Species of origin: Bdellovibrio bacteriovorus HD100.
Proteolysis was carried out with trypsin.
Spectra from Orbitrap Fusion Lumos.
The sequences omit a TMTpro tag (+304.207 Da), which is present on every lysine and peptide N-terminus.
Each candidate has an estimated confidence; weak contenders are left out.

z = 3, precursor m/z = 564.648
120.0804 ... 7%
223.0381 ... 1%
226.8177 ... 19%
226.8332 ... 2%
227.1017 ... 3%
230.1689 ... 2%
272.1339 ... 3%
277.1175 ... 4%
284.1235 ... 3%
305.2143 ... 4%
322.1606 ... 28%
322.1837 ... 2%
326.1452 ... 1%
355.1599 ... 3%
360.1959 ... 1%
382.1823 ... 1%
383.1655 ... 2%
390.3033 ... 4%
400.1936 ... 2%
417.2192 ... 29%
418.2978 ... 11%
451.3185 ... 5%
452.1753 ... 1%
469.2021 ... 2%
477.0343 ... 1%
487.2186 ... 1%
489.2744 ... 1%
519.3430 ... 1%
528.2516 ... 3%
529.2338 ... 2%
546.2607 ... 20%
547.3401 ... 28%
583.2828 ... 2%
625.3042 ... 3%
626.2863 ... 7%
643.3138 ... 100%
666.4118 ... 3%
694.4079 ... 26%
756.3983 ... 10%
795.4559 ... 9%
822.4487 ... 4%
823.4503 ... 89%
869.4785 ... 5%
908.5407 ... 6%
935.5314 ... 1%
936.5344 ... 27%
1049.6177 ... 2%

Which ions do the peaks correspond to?
m/z 360.1959: y3
m/z 417.2192: y4
m/z 546.2607: y5
m/z 643.3138: y6
m/z 322.1606: y6++
m/z 756.3983: y7
m/z 869.4785: y8
m/z 418.2978: b1
m/z 547.3401: b2
m/z 694.4079: b3
m/z 823.4503: b4
m/z 936.5344: b5
m/z 1049.6177: b6
m/z 272.1339: y2-NH3
m/z 400.1936: y4-NH3
m/z 528.2516: y5-H2O
m/z 529.2338: y5-NH3
m/z 625.3042: y6-H2O
m/z 626.2863: y6-NH3
m/z 390.3033: a1
m/z 519.3430: a2
m/z 666.4118: a3
m/z 795.4559: a4
m/z 908.5407: a5
m/z 227.1017: internal PE
m/z 277.1175: internal EF
m/z 284.1235: internal PEG
m/z 355.1599: internal PEGA
m/z 469.2021: internal PEGAN
m/z 120.0804: imm. F
m/z 305.2143: cleaved tag

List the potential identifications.
IEFELLPEGANR (confident)

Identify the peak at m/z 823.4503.
The ion observed at m/z 823.4503 is b4. It represents the first 4 residues (IEFE), charge 1+.

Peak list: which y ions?
y3, y4, y5, y6, y7 and y8.

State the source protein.
Putative transferase (Bd3156, Q6MIJ9), residues 20 to 31.